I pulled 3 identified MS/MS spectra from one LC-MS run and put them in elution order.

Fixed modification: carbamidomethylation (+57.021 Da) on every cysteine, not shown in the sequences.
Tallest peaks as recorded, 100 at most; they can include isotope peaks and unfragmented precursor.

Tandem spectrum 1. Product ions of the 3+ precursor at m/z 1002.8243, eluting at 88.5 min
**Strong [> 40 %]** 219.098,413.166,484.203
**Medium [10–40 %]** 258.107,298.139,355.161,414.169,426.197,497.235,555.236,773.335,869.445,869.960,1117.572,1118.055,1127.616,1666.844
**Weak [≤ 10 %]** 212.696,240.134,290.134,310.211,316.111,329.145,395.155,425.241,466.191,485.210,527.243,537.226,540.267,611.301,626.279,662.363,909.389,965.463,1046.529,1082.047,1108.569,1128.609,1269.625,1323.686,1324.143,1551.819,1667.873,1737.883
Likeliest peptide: IDDRGKLSLEPVLDDAPAADAAPAEDAAAE (90%)
Peak identities:
219.098,y2+
290.134,y3+
773.335,y8+
1127.616,b10+
662.363,b12++
1551.819,b14+
1666.844,b15+
1737.883,b16+
869.445,b16++
1046.529,b20++
1082.047,b21++
1117.572,b22++
1108.569,b22-H2O++
240.134,int. APA
258.107,int. AAD
298.139,int. PAE
310.211,int. PVL
316.111,int. AED
329.145,int. AADA
355.161,int. DAPA
413.166,int. PAED
425.241,int. PVLD
426.197,int. PAADA
484.203,int. PAEDA
497.235,int. PAADAA
540.267,int. PVLDD
555.236,int. PAEDAA
611.301,int. PVLDDA
414.169,int. PAED M+1
485.210,int. PAEDA M+1

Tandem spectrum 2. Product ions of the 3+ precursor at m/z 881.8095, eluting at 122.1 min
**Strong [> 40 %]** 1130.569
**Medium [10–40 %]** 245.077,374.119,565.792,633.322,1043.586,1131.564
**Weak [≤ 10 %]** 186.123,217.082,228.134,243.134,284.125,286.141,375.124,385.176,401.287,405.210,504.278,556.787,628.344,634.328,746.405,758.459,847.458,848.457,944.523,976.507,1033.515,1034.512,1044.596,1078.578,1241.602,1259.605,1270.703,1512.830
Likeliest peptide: GKVFNVIGEVLNLEPGETIEVTER with an M+1 precursor (90%)
Peak identities:
405.210,y3+
504.278,y4+
633.322,y5+
746.405,y6+
847.458,y7+
976.507,y8+
1033.515,y9+
1130.569,y10+
565.792,y10++
1259.605,y11+
186.123,b2+
758.459,b7+
944.523,b9+
1043.586,b10+
1270.703,b12+
1512.830,b14+
556.787,y10-H2O++
1241.602,y11-H2O+
628.344,b6-NH3+
228.134,int. LN
243.134,int. LE
284.125,int. EPG
286.141,int. GEV
634.328,y5+ M+1
848.457,y7+ M+1
1034.512,y9+ M+1
1044.596,b10+ M+1
1131.564,y10+ M+1

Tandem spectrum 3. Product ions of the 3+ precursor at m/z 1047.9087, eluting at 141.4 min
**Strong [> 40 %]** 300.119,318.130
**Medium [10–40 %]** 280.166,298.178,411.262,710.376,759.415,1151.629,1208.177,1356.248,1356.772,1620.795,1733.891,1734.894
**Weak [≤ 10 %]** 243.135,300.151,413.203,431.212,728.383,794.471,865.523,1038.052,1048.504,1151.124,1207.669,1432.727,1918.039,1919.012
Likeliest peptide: STELPTVLGGLGVAILSTSSGLLTDRQAEQK (90%)
Peak identities:
759.415,y6+
1432.727,y13+
1620.795,y15+
1733.891,y16+
1918.039,y18+
1151.124,y23++
1207.669,y24++
1356.248,y27++
318.130,b3+
431.212,b4+
728.383,b7+
300.119,b3-H2O+
413.203,b4-H2O+
710.376,b7-H2O+
243.135,int. EL
280.166,int. PTV-H2O
298.178,int. PTV
411.262,int. LPTV
1208.177,y24++ M+1
1734.894,y16+ M+1

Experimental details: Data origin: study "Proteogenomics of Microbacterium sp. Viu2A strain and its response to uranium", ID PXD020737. In terms of species, the sample is from Microbacterium sp. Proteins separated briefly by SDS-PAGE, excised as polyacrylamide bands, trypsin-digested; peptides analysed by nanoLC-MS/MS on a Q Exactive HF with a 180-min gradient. The sample: strain: Viu2A. Peptides were generated by digestion with trypsin. What were the spectra measured on? Q Exactive HF.